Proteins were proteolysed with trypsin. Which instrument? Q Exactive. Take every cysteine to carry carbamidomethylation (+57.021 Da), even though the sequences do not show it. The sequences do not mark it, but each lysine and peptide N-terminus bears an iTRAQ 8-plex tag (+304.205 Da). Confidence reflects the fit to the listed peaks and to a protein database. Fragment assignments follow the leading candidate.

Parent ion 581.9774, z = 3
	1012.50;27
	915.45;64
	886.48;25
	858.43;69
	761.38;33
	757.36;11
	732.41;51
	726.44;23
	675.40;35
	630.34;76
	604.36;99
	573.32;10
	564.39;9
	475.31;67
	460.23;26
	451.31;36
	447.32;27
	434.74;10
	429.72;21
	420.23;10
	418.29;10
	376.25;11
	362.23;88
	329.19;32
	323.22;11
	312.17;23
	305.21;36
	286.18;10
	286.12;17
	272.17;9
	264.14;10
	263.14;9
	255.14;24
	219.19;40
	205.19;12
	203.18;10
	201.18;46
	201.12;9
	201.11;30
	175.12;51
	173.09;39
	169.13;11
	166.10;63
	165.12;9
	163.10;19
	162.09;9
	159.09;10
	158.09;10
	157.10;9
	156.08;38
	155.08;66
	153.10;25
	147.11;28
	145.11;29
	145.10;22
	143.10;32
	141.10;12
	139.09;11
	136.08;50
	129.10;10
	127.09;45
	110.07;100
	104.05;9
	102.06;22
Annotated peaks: 175.12 [y1 +R], 272.17 [y2 +P], 329.19 [y3 +G], 460.23 [y4 +M], 573.32 [y5 +L], 630.34 [y6 +G], 761.38 [y7 +M], 858.43 [y8 +P], 429.72 [y8 2+], 915.45 [y9 +G], 1012.50 [y10 +P], 362.23 [b1 +G], 475.31 [b2 +I], 604.36 [b3 +E], 675.40 [b4 +A], 732.41 [b5 +G], 886.48 [b7 +PG], 158.09 [y1-NH3], 255.14 [y2-NH3], 312.17 [y3-NH3], 447.32 [a2], 127.09 [internal GP-CO], 155.08 [internal GP], 286.12 [internal GPM], 102.06 [immonium E], 104.05 [immonium M], 305.21 [cleaved tag]
Top candidate: GIEAGPGPMGLMGPR, very strong, 99%
Modified residues: only the fixed ones; Formula: C68[13C]7H126N21[15N]O21S2; Theoretical neutral mass: 1742.9115 Da; Protein: Collagen type I alpha 2 (COLlA2, E2IPR2); Precursor neutral mass: 1742.910 Da; Order not shown by the fragments: none